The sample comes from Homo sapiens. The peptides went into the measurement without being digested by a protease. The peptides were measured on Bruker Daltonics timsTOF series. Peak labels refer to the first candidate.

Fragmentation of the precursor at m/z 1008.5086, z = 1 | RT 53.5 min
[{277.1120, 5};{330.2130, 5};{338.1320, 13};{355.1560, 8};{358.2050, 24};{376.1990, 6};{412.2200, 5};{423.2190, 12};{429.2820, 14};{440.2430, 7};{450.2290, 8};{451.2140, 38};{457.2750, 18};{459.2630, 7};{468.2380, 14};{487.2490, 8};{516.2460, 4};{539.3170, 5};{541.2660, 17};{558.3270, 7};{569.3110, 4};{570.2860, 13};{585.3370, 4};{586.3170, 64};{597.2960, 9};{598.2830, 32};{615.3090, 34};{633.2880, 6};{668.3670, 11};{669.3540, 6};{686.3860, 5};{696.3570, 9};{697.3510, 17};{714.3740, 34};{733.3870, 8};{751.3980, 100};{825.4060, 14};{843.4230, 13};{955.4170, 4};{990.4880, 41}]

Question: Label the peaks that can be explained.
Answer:
y4 541.27
y6 751.40
b3 355.16
b4 468.24
b5 615.31
b6 714.37
b7 843.42
y2-H2O 277.11
y6-H2O 733.39
b4-H2O 450.23
b4-NH3 451.21
b5-H2O 597.30
b5-NH3 598.28
b6-H2O 696.36
b6-NH3 697.35
b7-H2O 825.41
a4 440.24
a6 686.39
precursor-H2O 990.49
PLF internal 358.21
PLFV internal 457.28
EPLF internal 487.25
PLFVE internal 586.32

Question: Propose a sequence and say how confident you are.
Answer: {"QEPLFVEF": 0.90}